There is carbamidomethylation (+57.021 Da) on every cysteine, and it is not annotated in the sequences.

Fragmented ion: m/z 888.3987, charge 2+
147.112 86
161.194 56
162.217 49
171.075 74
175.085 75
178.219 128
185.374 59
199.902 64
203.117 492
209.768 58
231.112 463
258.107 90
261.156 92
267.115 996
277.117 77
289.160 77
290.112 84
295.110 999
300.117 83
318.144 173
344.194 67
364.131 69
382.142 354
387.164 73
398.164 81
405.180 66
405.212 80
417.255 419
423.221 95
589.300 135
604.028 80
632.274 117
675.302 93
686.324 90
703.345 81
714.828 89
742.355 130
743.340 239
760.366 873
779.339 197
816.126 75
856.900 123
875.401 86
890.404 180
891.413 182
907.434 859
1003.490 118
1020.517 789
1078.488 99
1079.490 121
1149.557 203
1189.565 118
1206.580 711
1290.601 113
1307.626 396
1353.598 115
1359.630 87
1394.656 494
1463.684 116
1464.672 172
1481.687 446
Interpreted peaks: y_1 147.112 | y_2 261.156 | y_3 417.255 | y_5 589.300 | y_6 703.345 | y_7 760.366 | y_8 907.434 | y_9 1020.517 | y_10 1149.557 | y_11 1206.580 | y_12 1307.626 | y_13 1394.656 | y_14 1481.687 | b_2 295.110 | b_3 382.142 | y_6-NH3 686.324 | y_7-H2O 742.355 | y_7-NH3 743.340 | y_8-NH3 890.404 | y_9-NH3 1003.490 | y_12-NH3 1290.601 | y_14-H2O 1463.684 | y_14-NH3 1464.672 | b_2-CH4SO 231.112 | b_3-CH4SO 318.144 | b_3-H2O 364.131 | a_2 267.115 | y_8-NH3 iso1 891.413
First choice: M[Oxidation]FSSTGELFGNGDRNK, probability 0.99
Monoisotopic mass: 1774.7944 Da; Precursor error: -6.5 ppm; Cleavages seen: 13 of 15; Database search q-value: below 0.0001; Measured neutral mass: 1774.783 Da

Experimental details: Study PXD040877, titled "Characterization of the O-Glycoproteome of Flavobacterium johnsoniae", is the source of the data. Sample species: Flavobacterium johnsoniae UW101. Proteolytic enzyme: trypsin. The spectra were recorded on Orbitrap Fusion Lumos.